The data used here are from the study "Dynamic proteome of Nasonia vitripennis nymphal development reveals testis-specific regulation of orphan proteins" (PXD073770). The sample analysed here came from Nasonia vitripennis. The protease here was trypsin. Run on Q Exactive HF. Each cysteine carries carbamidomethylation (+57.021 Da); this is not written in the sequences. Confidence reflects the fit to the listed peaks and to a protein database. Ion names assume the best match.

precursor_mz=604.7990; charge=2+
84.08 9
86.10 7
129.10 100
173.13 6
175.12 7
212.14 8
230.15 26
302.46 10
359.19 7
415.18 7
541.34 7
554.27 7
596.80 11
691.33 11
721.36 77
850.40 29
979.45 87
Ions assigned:
y1 +R	175.12
y6	721.36
y7 +E	850.40
y8 +E	979.45
y9++ +K	554.27
b2 +TK	230.15
b3 +E	359.19
b2-H2O	212.14
immonium K-NH3	84.08
Peptide: TKEEPQASYR
How sure: firm, 99%
Also possible: n/a
Modified residues: none
Elemental formula: C51H81N15O19
Calculated mass: 1207.5833 Da
Error: +0.1 ppm
Bond coverage: 5 of 9
Protein's organism: Nasonia vitripennis
Observed mass: 1207.583 Da
Stretches of unproven order: P5-Y9